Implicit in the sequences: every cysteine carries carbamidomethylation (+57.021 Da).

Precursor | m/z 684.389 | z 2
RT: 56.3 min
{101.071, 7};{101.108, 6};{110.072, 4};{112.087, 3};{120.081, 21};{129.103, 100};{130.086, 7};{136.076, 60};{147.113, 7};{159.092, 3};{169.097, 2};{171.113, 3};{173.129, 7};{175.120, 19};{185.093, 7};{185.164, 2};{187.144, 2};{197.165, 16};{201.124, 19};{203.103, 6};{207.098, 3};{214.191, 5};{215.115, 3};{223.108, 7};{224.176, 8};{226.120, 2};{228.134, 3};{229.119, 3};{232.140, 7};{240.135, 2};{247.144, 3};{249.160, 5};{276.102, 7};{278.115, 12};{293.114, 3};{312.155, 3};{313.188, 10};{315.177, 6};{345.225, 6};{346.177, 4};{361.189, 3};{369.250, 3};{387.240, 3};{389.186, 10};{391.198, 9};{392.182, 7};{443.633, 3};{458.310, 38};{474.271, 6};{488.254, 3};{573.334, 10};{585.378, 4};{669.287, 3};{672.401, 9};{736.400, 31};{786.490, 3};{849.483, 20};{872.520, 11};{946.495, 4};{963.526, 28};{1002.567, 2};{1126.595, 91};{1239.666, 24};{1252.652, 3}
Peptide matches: {"KIYNIYDIIGR": "99%"}
Chemical formula: C64H102N16O17
Calculated monoisotopic mass: 1366.7609 Da
Intensity explained: 58%
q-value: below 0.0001
Precursor neutral mass: 1366.763 Da
Residues the ladder does not order: none
Fragment annotation: a_1 = 101.108; imm R-NH3 = 112.087; imm Y = 136.076; internal-IG = 171.113; y_1 = 175.120; internal-DI-CO = 201.124; a_2 = 214.191; y_2-NH3 = 215.115; b_2-H2O = 224.176; internal-NI = 228.134; internal-DI = 229.119; y_2 = 232.140; internal-YN = 278.115; y_3 = 345.225; b_3-H2O = 387.240; internal-IYN = 391.198; internal-IYD = 392.182; y_4 = 458.310; y_5 = 573.334; y_6 = 736.400; y_7 = 849.483; y_8-NH3 = 946.495; y_8 = 963.526; y_9 = 1126.595; y_10 = 1239.666

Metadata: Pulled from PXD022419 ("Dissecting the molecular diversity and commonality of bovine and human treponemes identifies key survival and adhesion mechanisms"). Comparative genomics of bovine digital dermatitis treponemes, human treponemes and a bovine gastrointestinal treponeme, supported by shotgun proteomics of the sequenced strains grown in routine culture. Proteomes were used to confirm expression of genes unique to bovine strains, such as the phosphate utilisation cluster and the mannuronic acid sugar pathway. The protease used was trypsin. Instrument for these spectra: Q Exactive.